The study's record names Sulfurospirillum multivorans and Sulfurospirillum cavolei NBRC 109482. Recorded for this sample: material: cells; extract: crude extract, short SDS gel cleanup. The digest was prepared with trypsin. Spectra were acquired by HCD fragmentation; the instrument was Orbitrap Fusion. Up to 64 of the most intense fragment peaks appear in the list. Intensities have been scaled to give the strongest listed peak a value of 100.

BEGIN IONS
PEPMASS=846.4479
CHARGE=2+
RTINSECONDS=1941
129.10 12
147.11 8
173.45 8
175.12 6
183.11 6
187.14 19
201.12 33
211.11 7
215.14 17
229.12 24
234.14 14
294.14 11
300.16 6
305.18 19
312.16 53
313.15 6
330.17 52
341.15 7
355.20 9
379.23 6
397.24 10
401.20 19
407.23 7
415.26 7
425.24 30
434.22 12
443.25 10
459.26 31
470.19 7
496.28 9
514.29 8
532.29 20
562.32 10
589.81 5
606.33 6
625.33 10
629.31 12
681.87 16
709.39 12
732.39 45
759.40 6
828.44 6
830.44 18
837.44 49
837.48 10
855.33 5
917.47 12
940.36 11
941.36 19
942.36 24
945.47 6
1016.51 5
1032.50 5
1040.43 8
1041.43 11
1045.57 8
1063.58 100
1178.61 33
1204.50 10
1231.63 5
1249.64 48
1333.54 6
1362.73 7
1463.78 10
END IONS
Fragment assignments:
y1-H2O 129.10
y1 147.11
internal TI-CO 187.14
a2 201.12
b2-H2O 211.11
internal TI 215.14
b2 229.12
y2 234.14
internal IAD 300.16
y3 305.18
b3-H2O 312.16
b3 330.17
internal PEK 355.20
internal TIAD 401.20
a4 415.26
b4-H2O 425.24
y4 434.22
b4 443.25
b5-H2O 496.28
b5 514.29
y9^2+ 532.29
y5 562.32
y10^2+ 589.81
y11^2+ 625.33
b6 629.31
y12^2+ 681.87
y6 709.39
y13^2+ 732.39
internal PEKFKE 759.40
precursor-H2O^2+ 837.44
y7 837.48
y9-H2O 1045.57
y9 1063.58
y10 1178.61
y11-H2O 1231.63
y11 1249.64
y12 1362.73
y13 1463.78
Assignment: EVTIADPEKFKEASK (confidence 0.99)
Modifications: none
Formula: C75H122N18O26
Calculated mass: 1690.8778 Da
Error: +2.1 ppm
Backbone bonds with an ion: 12 of 14
Source protein: Aldehyde ferredoxin oxidoreductase (aor, A0AA86AMM1)
Protein's organism: Sulfurospirillum multivorans
Precursor neutral mass: 1690.881 Da
Stretches of unproven order: E1-V2, P7-E8